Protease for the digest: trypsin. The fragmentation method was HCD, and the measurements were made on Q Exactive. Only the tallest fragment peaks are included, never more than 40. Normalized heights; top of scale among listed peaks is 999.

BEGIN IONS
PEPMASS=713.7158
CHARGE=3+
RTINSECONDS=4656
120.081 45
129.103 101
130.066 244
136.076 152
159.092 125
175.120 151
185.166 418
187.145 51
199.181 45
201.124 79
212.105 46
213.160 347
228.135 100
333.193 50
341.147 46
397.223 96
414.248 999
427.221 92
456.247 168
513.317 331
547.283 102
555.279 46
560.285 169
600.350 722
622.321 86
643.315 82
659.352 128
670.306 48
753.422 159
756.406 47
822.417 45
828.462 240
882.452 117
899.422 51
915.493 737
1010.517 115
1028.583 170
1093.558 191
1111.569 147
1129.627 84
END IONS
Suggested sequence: IVAGDPSLEQTLSDLSVPAAR
Probability: 99%
Calculated mass: 2138.1219 Da; Precursor mass error: +1.7 ppm; Intensity explained: 79%; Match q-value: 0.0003; Precursor neutral mass: 2138.126 Da; Residues the ladder does not order: I1-V2, A3-D5, P6-L8, D14-L15, P18-A20
Assignments: 175.120 is y1, 185.166 is a2, 201.124 is internal SL, 213.160 is b2, 228.135 is internal VAG, 341.147 is internal AGDP, 397.223 is y4-NH3, 414.248 is y4, 427.221 is internal PSLE, 456.247 is b5, 513.317 is y5, 555.279 is internal PSLEQ, 600.350 is y6, 622.321 is b7-H2O, 753.422 is b8, 828.462 is y8, 882.452 is b9, 915.493 is y9, 1010.517 is b10, 1028.583 is y10, 1093.558 is b11-H2O, 1111.569 is b11, 1129.627 is y11